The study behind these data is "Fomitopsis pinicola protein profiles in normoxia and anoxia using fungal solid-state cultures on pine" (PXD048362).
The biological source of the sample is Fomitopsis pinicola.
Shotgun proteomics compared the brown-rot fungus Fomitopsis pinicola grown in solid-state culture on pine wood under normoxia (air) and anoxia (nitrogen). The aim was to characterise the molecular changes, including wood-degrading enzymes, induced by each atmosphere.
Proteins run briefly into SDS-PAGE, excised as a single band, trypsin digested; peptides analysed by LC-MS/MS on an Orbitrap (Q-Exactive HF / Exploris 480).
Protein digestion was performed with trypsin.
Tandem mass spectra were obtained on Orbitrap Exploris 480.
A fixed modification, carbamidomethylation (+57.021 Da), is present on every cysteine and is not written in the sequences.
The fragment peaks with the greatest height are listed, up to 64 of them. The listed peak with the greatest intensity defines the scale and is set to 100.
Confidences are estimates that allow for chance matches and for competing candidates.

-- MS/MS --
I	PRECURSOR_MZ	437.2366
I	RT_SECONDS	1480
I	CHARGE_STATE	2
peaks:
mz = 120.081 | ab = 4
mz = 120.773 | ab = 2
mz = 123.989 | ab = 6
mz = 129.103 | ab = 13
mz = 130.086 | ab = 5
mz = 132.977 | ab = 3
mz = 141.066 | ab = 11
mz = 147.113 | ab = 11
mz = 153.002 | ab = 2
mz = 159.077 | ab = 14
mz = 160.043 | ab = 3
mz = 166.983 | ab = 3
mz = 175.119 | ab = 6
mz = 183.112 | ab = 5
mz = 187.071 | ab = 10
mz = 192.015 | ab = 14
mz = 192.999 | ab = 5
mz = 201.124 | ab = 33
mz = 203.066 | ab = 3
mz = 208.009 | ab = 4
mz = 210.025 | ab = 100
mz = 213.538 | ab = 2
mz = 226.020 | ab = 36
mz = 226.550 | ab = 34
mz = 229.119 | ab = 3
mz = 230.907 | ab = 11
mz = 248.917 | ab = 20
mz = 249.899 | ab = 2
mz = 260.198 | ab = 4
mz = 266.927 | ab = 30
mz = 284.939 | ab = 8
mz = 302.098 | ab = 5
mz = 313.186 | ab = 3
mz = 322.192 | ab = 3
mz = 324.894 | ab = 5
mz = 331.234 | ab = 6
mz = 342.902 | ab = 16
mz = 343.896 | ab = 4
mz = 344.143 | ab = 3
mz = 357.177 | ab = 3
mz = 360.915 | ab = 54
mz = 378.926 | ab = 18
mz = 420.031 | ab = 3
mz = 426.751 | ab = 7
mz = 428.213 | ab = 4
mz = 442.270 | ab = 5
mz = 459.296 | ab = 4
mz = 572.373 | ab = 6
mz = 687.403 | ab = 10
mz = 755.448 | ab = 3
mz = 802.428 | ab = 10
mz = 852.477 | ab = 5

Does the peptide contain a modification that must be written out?
The answer is no.

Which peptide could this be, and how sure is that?
ADDIQALK, probability 0.99

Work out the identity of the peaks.
129.103: y1-H2O, 130.086: y1-NH3, 147.113: y1, 159.077: a2, 187.071: b2, 260.198: y2, 302.098: b3, 331.234: y3, 442.270: y4-NH3, 459.296: y4, 572.373: y5, 687.403: y6, 802.428: y7

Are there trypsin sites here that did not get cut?
Count: 0.

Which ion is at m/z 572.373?
m/z 572.373 is assigned as y5, that is, the last 5 residues (IQALK), charge 1+.

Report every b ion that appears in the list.
b2 and b3.